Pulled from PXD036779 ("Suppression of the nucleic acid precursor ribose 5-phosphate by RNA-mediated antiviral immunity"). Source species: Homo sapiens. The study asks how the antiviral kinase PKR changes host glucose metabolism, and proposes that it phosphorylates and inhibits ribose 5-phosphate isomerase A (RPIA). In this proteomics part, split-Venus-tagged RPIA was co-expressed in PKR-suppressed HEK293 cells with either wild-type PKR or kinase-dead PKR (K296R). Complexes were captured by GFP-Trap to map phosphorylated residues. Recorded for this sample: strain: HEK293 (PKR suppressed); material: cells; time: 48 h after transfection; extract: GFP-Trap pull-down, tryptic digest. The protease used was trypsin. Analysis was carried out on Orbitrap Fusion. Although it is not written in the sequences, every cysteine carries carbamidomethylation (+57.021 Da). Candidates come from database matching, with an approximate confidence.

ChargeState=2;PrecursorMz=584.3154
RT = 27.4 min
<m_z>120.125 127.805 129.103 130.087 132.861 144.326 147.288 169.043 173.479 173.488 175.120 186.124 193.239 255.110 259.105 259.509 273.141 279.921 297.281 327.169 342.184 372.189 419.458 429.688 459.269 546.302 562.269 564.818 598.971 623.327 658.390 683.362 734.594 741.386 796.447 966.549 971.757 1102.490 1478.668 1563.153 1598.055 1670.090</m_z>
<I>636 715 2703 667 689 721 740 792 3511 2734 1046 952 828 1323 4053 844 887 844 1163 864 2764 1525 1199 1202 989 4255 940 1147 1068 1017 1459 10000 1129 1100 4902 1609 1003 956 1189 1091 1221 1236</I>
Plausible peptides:
1. SNGLIHSANVR, probability 99%
Calculated monoisotopic mass: 1166.6156 Da; Precursor mass error: +0.5 ppm; Bond coverage: 7 of 10; Taxon: Homo sapiens; Precursor neutral mass: 1166.616 Da
Peak annotations:
683.362,y6
796.447,y7
546.302,y5
259.105,b3
342.184,y6++
966.549,y9
372.189,b4
175.120,y1
459.269,y4